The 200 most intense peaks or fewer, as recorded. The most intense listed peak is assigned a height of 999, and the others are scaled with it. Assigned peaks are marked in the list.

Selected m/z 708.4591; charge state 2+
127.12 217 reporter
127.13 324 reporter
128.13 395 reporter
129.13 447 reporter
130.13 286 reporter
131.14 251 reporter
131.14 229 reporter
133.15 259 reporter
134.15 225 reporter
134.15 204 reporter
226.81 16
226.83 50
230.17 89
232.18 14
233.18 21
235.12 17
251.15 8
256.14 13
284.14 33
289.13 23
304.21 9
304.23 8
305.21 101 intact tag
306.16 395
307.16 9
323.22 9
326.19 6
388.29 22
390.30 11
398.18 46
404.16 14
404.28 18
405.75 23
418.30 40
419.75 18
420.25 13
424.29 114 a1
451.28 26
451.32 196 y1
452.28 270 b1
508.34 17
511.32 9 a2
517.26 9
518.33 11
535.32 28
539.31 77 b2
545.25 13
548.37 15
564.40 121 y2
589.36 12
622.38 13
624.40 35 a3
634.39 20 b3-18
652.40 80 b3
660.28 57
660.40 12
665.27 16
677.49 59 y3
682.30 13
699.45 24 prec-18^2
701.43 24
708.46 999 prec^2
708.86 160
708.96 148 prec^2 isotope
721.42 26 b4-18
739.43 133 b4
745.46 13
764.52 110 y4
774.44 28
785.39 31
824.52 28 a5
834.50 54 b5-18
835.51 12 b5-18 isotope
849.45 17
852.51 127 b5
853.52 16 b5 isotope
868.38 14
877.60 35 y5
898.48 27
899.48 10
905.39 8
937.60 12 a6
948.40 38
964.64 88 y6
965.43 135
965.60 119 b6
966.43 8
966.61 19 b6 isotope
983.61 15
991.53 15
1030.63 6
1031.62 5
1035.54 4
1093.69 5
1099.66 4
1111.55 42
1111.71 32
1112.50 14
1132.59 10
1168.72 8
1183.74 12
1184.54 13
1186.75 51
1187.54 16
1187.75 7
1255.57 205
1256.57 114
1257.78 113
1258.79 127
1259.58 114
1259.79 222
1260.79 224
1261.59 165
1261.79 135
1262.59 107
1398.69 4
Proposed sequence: (tmtpro)-FSLSLLK(tmtpro), probability 99%
Modified residues: a TMTpro tag on the N-terminus and a TMTpro tag on K7
Theoretical neutral mass: 1414.9045 Da
Mass error: -0.6 ppm
Share of listed intensity explained: 63%
Backbone bonds with an ion: 6 of 6
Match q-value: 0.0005
Protein's organism: Bdellovibrio bacteriovorus
Precursor neutral mass: 1414.904 Da
Stretches of unproven order: none
Apparently also in the isolation window: (tmtpro)-FPWNFDMR [z=2] - y2 306.16, y5 682.30, b4 849.45, y6 868.38, y7 965.43, b6 1111.55

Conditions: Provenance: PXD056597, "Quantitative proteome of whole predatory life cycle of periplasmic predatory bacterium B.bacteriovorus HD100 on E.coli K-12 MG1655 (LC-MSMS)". The specimen is from Bdellovibrio bacteriovorus HD100. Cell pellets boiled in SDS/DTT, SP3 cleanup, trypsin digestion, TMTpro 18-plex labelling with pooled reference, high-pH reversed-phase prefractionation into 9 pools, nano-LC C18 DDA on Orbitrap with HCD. Recorded for this sample: strain: HD100 and K-12 MG1655; material: cell pellet; genotype: wild type; medium: Ca/HEPES buffer. Digestion protease: trypsin. The mass spectrometer used for acquisition was Orbitrap Fusion Lumos.